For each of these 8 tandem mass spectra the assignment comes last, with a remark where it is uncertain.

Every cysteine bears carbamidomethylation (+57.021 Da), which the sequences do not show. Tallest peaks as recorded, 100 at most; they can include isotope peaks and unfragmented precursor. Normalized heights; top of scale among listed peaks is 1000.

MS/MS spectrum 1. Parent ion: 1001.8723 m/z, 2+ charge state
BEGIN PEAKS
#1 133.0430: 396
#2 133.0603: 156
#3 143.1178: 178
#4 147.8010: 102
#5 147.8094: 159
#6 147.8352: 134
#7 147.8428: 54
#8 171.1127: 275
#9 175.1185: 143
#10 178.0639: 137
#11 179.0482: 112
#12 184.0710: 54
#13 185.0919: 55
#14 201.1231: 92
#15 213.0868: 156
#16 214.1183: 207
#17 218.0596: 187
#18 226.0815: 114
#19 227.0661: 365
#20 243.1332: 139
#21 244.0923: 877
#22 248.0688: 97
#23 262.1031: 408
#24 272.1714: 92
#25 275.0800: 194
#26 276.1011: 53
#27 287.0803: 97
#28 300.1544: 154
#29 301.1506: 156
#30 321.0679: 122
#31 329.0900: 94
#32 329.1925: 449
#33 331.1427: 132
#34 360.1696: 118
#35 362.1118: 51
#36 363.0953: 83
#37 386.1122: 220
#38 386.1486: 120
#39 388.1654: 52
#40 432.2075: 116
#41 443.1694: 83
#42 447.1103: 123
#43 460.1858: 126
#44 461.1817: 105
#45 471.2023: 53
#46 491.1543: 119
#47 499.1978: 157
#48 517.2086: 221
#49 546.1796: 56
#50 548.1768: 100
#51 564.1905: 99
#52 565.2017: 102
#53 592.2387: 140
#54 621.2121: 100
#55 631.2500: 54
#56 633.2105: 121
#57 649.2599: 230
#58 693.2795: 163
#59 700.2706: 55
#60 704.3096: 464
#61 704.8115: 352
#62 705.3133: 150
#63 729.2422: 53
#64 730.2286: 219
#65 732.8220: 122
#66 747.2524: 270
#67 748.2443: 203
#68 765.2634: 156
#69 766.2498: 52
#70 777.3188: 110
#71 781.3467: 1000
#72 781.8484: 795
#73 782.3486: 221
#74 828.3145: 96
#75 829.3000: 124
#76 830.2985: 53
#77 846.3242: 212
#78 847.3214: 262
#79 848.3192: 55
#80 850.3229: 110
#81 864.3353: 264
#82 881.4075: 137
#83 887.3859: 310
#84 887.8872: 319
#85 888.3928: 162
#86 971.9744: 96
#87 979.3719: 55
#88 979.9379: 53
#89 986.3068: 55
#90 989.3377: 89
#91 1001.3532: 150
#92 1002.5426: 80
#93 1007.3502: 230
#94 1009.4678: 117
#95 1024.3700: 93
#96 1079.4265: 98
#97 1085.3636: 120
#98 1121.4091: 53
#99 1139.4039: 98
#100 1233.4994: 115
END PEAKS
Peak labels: 133.0603 y1 +N; 262.1031 y2 +E; 432.2075 y4 +GL; 592.2387 y5 +C; 649.2599 y6 +G; 777.3188 y7 +Q; 979.3719 y9 +SD; 1139.4039 y10 +C; 214.1183 b2 +VN; 301.1506 b3 +S; 461.1817 b4 +C; 621.2121 b5 +C; 765.2634 b7 +GS; 864.3353 b8 +V; 1024.3700 b9 +C; 244.0923 y2-H2O; 631.2500 y6-H2O; 1121.4091 y10-H2O; 443.1694 b4-H2O; 747.2524 b7-H2O; 748.2443 b7-NH3; 846.3242 b8-H2O; 275.0800 internal-GCG; 300.1544 internal-GLE; 331.1427 internal-CGL; 362.1118 internal-NSC; 363.0953 internal-CSD; 388.1654 internal-GCGL; 460.1858 internal-CGLE; 491.1543 internal-CSDQ; 133.0430 C(cam) immonium
First choice: VNSCCGSVCSDQGCGLEN
Probability: 99%
Other candidates: none found
Calculated monoisotopic mass: 2001.7285 Da; Precursor error: +0.8 ppm; Cleavages seen: 13 of 17; Termini: one end was not made by the enzyme

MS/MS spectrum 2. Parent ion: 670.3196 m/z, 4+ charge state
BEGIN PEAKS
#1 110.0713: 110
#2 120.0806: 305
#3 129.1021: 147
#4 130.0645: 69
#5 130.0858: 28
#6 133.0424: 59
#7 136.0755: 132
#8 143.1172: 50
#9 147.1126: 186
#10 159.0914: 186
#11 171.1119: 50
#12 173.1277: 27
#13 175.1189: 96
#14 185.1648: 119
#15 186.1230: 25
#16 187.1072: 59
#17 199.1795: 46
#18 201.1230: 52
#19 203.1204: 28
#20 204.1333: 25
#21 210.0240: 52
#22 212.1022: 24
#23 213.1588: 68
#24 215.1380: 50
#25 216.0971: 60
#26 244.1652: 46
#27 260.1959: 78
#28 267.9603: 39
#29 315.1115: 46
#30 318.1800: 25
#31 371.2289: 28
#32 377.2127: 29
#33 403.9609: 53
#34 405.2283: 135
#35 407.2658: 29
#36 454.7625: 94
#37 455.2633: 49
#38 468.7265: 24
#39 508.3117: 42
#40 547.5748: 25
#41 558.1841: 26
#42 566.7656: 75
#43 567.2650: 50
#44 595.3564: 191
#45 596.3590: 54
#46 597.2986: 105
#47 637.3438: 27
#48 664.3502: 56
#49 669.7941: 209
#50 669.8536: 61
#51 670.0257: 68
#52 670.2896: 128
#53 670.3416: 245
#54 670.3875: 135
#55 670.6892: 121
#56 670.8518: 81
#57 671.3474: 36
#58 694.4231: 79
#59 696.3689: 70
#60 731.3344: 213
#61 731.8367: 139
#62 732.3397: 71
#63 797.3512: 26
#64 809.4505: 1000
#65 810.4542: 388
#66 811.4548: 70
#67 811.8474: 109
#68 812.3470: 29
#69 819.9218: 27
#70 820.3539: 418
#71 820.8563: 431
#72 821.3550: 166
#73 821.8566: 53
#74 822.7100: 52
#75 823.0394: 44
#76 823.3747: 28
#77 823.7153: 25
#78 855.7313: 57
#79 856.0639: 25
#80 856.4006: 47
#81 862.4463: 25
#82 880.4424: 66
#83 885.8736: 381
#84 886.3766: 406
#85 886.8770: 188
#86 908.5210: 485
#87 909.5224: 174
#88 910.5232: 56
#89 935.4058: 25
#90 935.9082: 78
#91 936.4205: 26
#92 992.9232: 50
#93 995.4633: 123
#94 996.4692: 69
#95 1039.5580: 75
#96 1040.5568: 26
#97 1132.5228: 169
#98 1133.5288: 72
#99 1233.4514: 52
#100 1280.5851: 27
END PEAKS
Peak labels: 147.1126 y1 +K; 260.1959 y2 +L; 407.2658 y3 +F; 204.1333 y3²⁺; 508.3117 y4 +T; 880.4424 y7 +NEE; 995.4633 y8 +D; 1132.5228 y9 +H; 566.7656 y9²⁺; 820.3539 y13²⁺; 885.8736 y14²⁺ +M; 935.4058 y15²⁺ +V; 992.9232 y16²⁺ +D; 822.7100 y20³⁺; 855.7313 y21³⁺ +V; 213.1588 b2 +LV; 595.3564 b5 +RPE; 694.4231 b6 +V; 809.4505 b7 +D; 405.2283 b7²⁺; 908.5210 b8 +V; 454.7625 b8²⁺; 1039.5580 b9 +M; 129.1021 y1-H2O; 130.0858 y1-NH3; 731.3344 y12-H2O²⁺; 811.8474 y13-NH3²⁺; 185.1648 a2; 110.0713 H immonium; 120.0806 F immonium; 133.0424 C(cam) immonium; 455.2633 b8²⁺ isotope; 567.2650 y9²⁺ isotope; 596.3590 b5 isotope; 731.8367 y12-H2O²⁺ isotope; 732.3397 y12-H2O²⁺ 2nd isotope; 810.4542 b7 isotope; 811.4548 b7 2nd isotope; 812.3470 y13-NH3²⁺ isotope; 820.8563 y13²⁺ isotope; 821.3550 y13²⁺ 2nd isotope; 821.8566 y13²⁺ 3rd isotope; 823.0394 y20³⁺ isotope; 823.3747 y20³⁺ 2nd isotope; 823.7153 y20³⁺ 3rd isotope; 856.0639 y21³⁺ isotope; 856.4006 y21³⁺ 2nd isotope; 886.3766 y14²⁺ isotope; 886.8770 y14²⁺ 2nd isotope; 909.5224 b8 isotope; 910.5232 b8 2nd isotope; 996.4692 y8 isotope; 1040.5568 b9 isotope; 1133.5288 y9 isotope
First choice: LVRPEVDVMCT[+27.9949]AFHDNEETFLK
Probability: 90%
Other candidates: none found
Calculated monoisotopic mass: 2677.2516 Da; Precursor error: -0.9 ppm; Cleavages seen: 14 of 21; Protein: Albumin (ALB, P02768)

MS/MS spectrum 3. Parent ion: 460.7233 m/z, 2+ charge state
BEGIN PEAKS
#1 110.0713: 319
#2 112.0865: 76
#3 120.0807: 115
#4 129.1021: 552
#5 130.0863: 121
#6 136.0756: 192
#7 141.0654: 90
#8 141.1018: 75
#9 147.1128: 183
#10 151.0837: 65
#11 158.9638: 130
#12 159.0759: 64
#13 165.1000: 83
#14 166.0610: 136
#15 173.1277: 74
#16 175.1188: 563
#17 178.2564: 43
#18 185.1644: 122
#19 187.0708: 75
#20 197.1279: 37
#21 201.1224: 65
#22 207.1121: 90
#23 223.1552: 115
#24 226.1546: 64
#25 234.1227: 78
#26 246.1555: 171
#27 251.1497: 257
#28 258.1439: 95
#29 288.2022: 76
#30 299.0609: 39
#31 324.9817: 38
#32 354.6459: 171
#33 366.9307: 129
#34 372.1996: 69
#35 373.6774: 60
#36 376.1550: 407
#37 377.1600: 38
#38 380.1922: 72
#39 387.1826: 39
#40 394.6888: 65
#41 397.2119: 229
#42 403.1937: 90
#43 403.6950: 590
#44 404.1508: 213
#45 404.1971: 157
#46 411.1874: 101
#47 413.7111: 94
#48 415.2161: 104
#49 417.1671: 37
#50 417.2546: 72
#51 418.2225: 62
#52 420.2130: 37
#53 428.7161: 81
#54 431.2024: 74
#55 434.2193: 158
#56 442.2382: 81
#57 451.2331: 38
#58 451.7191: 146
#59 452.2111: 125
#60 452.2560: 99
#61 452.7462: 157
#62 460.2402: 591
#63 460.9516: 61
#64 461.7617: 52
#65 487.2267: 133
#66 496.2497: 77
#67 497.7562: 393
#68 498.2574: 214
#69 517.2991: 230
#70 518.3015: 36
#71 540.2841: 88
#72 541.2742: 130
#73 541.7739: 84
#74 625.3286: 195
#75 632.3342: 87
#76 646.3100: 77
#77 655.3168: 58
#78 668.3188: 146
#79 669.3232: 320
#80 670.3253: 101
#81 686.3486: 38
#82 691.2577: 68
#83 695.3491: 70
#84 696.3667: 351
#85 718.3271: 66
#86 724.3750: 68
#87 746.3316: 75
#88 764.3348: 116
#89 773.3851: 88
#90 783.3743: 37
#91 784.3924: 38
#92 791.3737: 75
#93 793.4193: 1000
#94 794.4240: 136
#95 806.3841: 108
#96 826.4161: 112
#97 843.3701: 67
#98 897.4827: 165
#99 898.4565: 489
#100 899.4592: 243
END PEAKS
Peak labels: 175.1188 y1 +R; 434.2193 y3 +VC; 354.6459 y5²⁺ +HD[+21.9819]; 411.1874 y6²⁺ +I; 487.2267 b4; 746.3316 b6 +VC; 691.2577 y5-NH3; 185.1644 a2; 718.3271 a6; 451.7191 precursor-H2O²⁺; 452.2111 precursor-NH3²⁺; 110.0713 H immonium; 112.0865 R-NH3 immonium
First choice: VIHDVCR + a sodium ion in place of a proton (+21.982 Da) (site open)
Probability: 35%
Other candidates: something unlisted, 65%

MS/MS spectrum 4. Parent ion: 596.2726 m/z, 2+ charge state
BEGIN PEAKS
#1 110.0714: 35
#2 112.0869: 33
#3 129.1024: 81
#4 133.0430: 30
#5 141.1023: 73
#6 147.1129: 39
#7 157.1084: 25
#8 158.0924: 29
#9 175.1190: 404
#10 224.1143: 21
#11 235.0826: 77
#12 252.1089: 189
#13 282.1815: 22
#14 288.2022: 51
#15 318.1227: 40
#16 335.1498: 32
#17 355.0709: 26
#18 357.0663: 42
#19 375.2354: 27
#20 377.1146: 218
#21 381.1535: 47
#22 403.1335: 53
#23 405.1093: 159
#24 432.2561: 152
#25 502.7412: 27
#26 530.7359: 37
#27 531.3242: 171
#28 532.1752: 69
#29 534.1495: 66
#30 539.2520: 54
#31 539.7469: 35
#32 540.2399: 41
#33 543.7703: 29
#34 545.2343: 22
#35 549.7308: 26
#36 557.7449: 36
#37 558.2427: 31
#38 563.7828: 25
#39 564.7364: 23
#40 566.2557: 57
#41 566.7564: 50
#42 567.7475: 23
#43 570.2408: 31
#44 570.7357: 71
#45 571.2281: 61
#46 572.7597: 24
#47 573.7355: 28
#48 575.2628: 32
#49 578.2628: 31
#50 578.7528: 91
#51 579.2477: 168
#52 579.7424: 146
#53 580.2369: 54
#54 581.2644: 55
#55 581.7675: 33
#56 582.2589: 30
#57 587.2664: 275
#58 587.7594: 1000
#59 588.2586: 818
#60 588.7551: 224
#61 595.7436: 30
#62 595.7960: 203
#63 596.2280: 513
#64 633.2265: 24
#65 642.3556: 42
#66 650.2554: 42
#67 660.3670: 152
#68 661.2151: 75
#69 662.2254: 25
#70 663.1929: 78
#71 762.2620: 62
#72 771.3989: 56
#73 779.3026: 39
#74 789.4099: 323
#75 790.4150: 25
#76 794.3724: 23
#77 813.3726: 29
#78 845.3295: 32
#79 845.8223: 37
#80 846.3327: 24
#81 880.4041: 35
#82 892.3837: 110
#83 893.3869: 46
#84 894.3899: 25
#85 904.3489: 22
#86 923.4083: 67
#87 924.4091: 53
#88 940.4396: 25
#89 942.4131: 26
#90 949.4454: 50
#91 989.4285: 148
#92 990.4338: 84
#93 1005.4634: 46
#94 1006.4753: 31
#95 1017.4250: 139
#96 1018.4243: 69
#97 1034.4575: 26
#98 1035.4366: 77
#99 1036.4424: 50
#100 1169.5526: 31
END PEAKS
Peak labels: 175.1190 y1 +R; 288.2022 y2 +L; 375.2354 y3 +S; 432.2561 y4 +G; 531.3242 y5 +V; 660.3670 y6 +E; 789.4099 y7 +E; 940.4396 y8 +E[+21.9819]; 539.2520 y9²⁺ +H; 252.1089 b2 +NH; 403.1335 b3 +E[+21.9819]; 532.1752 b4 +E; 661.2151 b5 +E; 904.3489 b8 +VGS; 1017.4250 b9 +L; 157.1084 y1-H2O; 158.0924 y1-NH3; 642.3556 y6-H2O; 771.3989 y7-H2O; 923.4083 y8-NH3; 530.7359 y9-NH3²⁺; 235.0826 b2-NH3; 224.1143 a2; 633.2265 a5; 989.4285 a9; 587.2664 precursor-H2O²⁺; 587.7594 precursor-NH3²⁺; 110.0714 H immonium; 112.0869 R-NH3 immonium; 588.2586 precursor-NH3²⁺ isotope; 588.7551 precursor-NH3²⁺ 2nd isotope; 790.4150 y7 isotope; 924.4091 y8-NH3 isotope; 990.4338 a9 isotope; 1018.4243 b9 isotope
First choice: NHEEEVGSLR with a sodium ion in place of a proton (+21.982 Da) (unlocalised)
Probability: 90%
Other candidates: none found
Protein: Keratin, type I cuticular Ha2 (KRT32, Q14532)

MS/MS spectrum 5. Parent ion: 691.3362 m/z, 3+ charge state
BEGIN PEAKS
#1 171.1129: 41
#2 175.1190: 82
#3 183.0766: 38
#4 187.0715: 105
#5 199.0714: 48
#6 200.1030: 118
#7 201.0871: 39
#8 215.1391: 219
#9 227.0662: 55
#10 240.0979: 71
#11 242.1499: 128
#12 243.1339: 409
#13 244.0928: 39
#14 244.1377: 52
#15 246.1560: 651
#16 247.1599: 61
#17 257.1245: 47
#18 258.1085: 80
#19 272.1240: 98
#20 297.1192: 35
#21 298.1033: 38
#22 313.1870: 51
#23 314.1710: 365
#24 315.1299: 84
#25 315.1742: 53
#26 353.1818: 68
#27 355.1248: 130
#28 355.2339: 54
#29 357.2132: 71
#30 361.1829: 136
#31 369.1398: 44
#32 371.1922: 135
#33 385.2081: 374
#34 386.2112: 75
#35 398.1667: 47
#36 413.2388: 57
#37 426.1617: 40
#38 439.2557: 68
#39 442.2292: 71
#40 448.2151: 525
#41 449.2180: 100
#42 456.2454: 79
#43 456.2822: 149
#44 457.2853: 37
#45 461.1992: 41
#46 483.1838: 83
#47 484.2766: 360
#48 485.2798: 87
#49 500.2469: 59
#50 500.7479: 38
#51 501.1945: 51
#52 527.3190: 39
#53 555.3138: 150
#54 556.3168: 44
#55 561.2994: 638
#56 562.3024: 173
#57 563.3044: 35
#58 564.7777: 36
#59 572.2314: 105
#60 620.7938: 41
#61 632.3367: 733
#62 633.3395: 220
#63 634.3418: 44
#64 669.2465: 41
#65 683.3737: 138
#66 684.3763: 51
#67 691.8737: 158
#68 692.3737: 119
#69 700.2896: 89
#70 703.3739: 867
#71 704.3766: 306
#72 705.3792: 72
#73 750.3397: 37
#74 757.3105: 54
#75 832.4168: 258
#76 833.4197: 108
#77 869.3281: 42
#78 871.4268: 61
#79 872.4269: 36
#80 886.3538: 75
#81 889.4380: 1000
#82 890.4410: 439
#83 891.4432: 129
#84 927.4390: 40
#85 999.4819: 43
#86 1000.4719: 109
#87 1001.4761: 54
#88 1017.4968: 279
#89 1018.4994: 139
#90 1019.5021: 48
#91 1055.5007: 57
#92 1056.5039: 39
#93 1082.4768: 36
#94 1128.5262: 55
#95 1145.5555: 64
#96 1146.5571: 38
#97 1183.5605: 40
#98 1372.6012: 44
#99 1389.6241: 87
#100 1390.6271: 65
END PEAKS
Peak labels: 175.1190 y1 +R; 246.1560 y2 +A; 361.1829 y3 +D; 448.2151 y4 +S; 561.2994 y5 +L; 632.3367 y6 +A; 703.3739 y7 +A; 832.4168 y8 +E; 889.4380 y9 +G; 1017.4968 y10 +Q; 1145.5555 y11 +Q; 1389.6241 y13 +S[+27.9949]E; 243.1339 b2 +LE; 314.1710 b3 +A; 385.2081 b4 +A; 484.2766 b5 +V; 555.3138 b6 +A; 683.3737 b7 +Q; 927.4390 b9 +S[+27.9949]E; 1055.5007 b10 +Q; 1183.5605 b11 +Q; 871.4268 y9-H2O; 999.4819 y10-H2O; 1000.4719 y10-NH3; 500.2469 y10-H2O²⁺; 1128.5262 y11-NH3; 1372.6012 y13-NH3; 750.3397 y14-H2O²⁺; 215.1391 a2; 357.2132 a4; 456.2822 a5; 527.3190 a6; 171.1129 internal-AV; 183.0766 internal-EA-H2O; 187.0715 internal-GE; 200.1030 internal-AQ; 201.0871 internal-EA; 240.0979 internal-EQ-H2O; 242.1499 internal-AAV; 244.0928 internal-QS[+27.9949]; 257.1245 internal-QQ; 258.1085 internal-EQ; 272.1240 internal-EAA; 297.1192 internal-AQS[+27.9949]-H2O; 313.1870 internal-AAVA; 315.1299 internal-AQS[+27.9949]; 371.1922 internal-EAAV; 501.1945 internal-QS[+27.9949]EQ; 244.1377 b2 isotope; 247.1599 y2 isotope; 315.1742 b3 isotope; 386.2112 b4 isotope; 449.2180 y4 isotope; 457.2853 a5 isotope; 485.2798 b5 isotope; 500.7479 y10-H2O²⁺ isotope; 556.3168 b6 isotope; 562.3024 y5 isotope; 563.3044 y5 2nd isotope; 633.3395 y6 isotope; 634.3418 y6 2nd isotope; 684.3763 b7 isotope; 704.3766 y7 isotope; 705.3792 y7 2nd isotope; 833.4197 y8 isotope; 872.4269 y9-H2O isotope; 890.4410 y9 isotope; 891.4432 y9 2nd isotope; 1001.4761 y10-NH3 isotope; 1018.4994 y10 isotope; 1019.5021 y10 2nd isotope; 1056.5039 b10 isotope; 1146.5571 y11 isotope; 1390.6271 y13 isotope
First choice: LEAAVAQS[+27.9949]EQQGEAALSDAR
Probability: 75%
Other candidates: something unlisted, 25%

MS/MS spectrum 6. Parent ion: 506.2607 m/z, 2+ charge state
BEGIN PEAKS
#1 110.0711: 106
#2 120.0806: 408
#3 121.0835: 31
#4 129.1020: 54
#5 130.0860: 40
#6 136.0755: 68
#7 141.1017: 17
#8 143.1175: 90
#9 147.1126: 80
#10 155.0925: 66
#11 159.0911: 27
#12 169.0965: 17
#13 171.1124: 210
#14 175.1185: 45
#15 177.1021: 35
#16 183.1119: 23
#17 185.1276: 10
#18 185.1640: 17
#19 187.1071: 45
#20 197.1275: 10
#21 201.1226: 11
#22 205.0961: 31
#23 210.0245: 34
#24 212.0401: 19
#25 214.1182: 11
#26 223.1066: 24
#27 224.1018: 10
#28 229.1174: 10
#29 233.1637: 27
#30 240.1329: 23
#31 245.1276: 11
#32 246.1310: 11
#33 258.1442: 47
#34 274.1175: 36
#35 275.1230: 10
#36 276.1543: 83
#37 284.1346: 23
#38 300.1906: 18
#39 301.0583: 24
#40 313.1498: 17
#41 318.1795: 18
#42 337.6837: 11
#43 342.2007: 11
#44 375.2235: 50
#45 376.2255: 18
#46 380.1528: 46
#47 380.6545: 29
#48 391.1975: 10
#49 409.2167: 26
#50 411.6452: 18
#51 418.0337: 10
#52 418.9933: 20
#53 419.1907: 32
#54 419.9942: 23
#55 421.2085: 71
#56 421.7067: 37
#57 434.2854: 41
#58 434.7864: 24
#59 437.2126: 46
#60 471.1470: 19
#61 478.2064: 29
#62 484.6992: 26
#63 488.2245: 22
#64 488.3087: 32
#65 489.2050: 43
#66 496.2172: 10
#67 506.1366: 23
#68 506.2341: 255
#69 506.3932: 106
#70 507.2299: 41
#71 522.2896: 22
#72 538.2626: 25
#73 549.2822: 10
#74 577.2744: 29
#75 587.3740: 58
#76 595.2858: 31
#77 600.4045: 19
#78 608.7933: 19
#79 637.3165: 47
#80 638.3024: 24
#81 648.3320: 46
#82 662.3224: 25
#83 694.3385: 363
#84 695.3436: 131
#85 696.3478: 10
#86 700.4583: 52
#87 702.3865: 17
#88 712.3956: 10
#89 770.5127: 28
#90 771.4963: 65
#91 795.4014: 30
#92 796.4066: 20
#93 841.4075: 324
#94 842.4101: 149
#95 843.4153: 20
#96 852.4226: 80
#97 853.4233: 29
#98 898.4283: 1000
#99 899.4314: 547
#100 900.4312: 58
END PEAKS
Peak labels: 147.1126 y1 +K; 276.1543 y2 +E; 375.2235 y3 +V; 522.2896 y4 +F; 637.3165 y5 +S[+27.9949]; 694.3385 y6 +G; 841.4075 y7 +F; 421.2085 y7²⁺; 898.4283 y8 +G; 171.1124 b2 +IG; 318.1795 b3 +F; 129.1020 y1-H2O; 130.0860 y1-NH3; 258.1442 y2-H2O; 143.1175 a2; 177.1021 internal-GF-CO; 201.1226 internal-VE-CO; 205.0961 internal-GF; 229.1174 internal-VE; 419.1907 internal-GS[+27.9949]FV; 120.0806 F immonium; 121.0835 F immonium isotope; 376.2255 y3 isotope; 421.7067 y7²⁺ isotope; 695.3436 y6 isotope; 696.3478 y6 2nd isotope; 842.4101 y7 isotope; 843.4153 y7 2nd isotope; 899.4314 y8 isotope; 900.4312 y8 2nd isotope
First choice: IGFGS[+27.9949]FVEK
Probability: 90%
Other candidates: none found
Calculated monoisotopic mass: 1010.5073 Da; Precursor error: -0.4 ppm; Cleavages seen: 8 of 8

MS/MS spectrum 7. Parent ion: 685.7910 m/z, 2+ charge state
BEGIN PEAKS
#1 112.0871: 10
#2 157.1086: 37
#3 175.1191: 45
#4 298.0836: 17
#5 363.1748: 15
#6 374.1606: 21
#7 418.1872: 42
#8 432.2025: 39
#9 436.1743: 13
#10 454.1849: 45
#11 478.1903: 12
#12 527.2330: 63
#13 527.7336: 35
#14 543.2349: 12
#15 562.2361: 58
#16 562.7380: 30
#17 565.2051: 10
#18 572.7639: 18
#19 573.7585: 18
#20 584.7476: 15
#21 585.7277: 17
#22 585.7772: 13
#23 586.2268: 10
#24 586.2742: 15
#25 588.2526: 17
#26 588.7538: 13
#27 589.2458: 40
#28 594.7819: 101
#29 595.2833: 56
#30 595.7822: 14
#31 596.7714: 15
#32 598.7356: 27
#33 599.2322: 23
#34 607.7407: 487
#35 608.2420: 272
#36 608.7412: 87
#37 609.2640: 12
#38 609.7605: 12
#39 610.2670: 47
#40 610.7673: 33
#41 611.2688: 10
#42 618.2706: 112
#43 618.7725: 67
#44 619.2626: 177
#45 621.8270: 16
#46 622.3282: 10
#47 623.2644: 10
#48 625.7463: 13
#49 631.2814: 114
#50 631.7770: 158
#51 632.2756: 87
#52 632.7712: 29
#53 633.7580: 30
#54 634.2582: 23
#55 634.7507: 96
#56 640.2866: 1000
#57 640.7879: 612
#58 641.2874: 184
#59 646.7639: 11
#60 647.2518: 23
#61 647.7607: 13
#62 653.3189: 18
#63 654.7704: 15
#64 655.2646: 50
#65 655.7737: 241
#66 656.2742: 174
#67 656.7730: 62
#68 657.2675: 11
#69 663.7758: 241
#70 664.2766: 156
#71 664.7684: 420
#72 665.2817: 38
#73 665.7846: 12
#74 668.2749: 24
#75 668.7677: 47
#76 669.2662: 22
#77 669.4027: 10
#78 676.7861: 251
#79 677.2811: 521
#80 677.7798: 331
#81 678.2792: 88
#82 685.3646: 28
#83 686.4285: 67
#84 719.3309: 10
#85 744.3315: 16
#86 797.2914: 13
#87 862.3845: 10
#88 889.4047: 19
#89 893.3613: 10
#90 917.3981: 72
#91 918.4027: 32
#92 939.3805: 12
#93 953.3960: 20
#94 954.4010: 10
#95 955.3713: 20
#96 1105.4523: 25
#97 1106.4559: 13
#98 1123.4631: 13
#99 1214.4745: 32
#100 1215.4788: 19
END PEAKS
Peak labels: no ion series assigned
First choice: not identified

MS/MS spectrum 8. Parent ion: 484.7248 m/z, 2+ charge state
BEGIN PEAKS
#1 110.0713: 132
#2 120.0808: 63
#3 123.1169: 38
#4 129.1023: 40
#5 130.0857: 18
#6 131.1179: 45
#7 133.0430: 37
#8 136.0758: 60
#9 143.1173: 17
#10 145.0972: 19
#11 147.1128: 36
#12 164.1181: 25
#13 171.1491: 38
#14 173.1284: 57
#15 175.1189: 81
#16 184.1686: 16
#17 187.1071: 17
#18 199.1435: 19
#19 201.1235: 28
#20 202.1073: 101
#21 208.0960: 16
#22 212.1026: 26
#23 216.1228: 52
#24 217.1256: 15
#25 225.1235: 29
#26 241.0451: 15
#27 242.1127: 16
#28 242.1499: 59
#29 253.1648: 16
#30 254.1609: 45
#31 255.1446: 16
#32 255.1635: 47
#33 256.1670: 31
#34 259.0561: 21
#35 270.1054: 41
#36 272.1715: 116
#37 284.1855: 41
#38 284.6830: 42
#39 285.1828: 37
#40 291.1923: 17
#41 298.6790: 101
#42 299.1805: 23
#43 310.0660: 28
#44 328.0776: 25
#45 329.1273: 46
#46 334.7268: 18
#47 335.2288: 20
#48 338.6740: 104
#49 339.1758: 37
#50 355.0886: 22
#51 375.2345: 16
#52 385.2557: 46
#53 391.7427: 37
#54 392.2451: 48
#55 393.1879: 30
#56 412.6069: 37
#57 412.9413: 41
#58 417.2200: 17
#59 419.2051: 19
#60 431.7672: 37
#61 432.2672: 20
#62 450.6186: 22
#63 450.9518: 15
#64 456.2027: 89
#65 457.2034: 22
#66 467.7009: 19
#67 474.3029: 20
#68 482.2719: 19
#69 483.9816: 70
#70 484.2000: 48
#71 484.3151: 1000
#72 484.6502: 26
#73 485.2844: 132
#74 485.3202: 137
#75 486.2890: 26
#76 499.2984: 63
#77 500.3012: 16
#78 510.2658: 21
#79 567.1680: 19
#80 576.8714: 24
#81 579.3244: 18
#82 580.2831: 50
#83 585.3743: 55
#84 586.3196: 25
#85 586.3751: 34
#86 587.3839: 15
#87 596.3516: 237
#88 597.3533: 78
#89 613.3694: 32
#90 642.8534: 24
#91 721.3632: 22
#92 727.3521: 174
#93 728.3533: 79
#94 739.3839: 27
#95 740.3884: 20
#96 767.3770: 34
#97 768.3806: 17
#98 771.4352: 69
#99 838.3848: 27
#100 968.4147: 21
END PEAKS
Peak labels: 175.1189 y1 +R; 272.1715 y2 +P; 385.2557 y3 +L; 499.2984 y4 +N; 596.3516 y5 +P; 298.6790 y5²⁺; 259.0561 b2 +[+27.9949]-DD; 254.1609 y2-H2O; 255.1446 y2-NH3; 482.2719 y4-NH3; 579.3244 y5-NH3; 241.0451 b2-H2O; 355.0886 b3-H2O; 567.1680 b5-NH3; 299.1805 y5²⁺ isotope; 500.3012 y4 isotope; 597.3533 y5 isotope
First choice: [+27.9949]-DDNPNLPR
Probability: 75%
Other candidates: something unlisted, 25%

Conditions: Origin (species): Homo sapiens. Glomeruli were laser-microdissected from formalin-fixed kidney allograft biopsies to characterise the glomerular proteome of active and chronic active antibody-mediated rejection compared with stable graft controls. Each biopsy was analysed in duplicate by label-free proteomics. Proteins were proteolysed with trypsin. The experiment used Orbitrap Fusion Lumos as its mass spectrometer.